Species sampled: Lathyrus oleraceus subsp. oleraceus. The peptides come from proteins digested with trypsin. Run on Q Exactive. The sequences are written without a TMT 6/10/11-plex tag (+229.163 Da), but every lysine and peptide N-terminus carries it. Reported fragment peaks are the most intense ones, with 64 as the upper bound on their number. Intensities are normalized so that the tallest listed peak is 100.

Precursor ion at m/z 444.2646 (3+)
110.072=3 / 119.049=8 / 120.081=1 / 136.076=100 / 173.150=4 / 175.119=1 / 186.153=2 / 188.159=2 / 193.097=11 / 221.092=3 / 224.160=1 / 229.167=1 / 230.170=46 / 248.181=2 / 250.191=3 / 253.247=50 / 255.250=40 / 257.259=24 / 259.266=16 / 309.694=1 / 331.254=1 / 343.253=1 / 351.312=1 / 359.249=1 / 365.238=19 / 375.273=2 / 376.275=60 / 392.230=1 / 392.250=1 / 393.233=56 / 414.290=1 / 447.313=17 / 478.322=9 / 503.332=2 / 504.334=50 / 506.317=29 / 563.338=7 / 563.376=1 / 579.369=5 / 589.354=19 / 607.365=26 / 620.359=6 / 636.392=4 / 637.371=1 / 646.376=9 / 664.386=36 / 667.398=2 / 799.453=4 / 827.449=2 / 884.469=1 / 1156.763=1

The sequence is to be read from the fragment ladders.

Given a precursor m/z of 444.2646 and a charge of 3+, the neutral mass equals 1329.772 Da.

y ladder from the C-terminus, baseline water + proton = 19.018:
y1 376.275: +357.257 = K(+229.16)
y2 447.313: +71.038 = A
y3 504.334: +57.021 = G
y4 667.398: +163.064 = Y
Intact peptide (MH+) less the final y ion: 663.38 = a gap of unknown composition

The b series goes from the N-terminus, and its starting value is a proton (1.007):
b1 393.233: +392.226 = Y with the terminal +229.16
b2 506.317: +113.084 = L/I
b3 607.365: +101.048 = T
b4 664.386: +57.021 = G
b5 827.449: +163.063 = Y
b6 884.469: +57.020 = G
Delta mass, final b ion to full peptide (MH+ minus water): 428.30 = perhaps A + K(+229.16) (order unknown)

The matched peptide is YLTGYGAK, calculated mass 1329.770 Da. The masses do not tell L from I, so that choice is not read from the ladders.

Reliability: 0.99
Peak identities:
immonium Y: 136.076
y1: 376.275
b1: 393.233
y3: 504.334
intact tag: 230.170
b4: 664.386
b2: 506.317
b3: 607.365
b3-H2O: 589.354
a1: 365.238
y2: 447.313
internal GY-CO: 193.097
b4-H2O: 646.376
a2: 478.322
a3: 579.369
a5: 799.453
a4: 636.392
internal GY: 221.092
y4: 667.398
b5: 827.449
y2^2: 224.160
y1-NH3: 359.249
b6: 884.469